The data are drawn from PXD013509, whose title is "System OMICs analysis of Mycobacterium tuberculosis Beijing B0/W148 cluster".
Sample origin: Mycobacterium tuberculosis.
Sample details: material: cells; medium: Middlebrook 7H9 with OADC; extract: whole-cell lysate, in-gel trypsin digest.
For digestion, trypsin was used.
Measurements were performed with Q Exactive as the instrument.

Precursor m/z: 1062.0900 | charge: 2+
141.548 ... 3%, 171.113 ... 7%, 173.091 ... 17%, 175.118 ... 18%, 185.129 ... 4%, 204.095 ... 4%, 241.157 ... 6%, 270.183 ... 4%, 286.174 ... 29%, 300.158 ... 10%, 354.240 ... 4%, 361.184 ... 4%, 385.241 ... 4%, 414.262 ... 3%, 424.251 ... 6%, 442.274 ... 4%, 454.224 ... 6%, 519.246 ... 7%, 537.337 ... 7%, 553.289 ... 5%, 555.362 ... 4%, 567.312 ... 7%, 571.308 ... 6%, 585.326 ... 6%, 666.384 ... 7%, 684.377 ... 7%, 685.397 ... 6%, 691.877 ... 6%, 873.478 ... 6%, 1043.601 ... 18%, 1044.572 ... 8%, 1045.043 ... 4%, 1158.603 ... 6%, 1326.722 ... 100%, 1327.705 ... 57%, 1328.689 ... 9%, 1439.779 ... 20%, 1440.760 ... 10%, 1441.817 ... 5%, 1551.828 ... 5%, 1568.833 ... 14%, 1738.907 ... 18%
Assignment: TALVGLELPADAVQLLSAADR
Confidence in the match: almost certain
PTMs: none; Calculated mass: 2122.1634 Da; Error: +1.0 ppm; Intensity explained: 62%; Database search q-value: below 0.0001; From protein: Gamma-glutamyl phosphate reductase (proA, P9WHV1); Order not fixed by the main ion series: T1-A2, P9-A10, A12-V13, Q14-L16, S17-A18, A19-D20
Marked peaks: y1 = 175.118, y3 = 361.184, y5 = 519.246, y8 = 873.478, y10 = 1043.601, y11 = 1158.603, y13 = 1326.722, y14 = 1439.779, y15 = 1568.833, y17 = 1738.907, b2 = 173.091, b3 = 286.174, b4 = 385.241, b5 = 442.274, y15-NH3 = 1551.828, b5-H2O = 424.251, b6-H2O = 537.337, b7-H2O = 666.384, internal GL = 171.113, internal AL = 185.129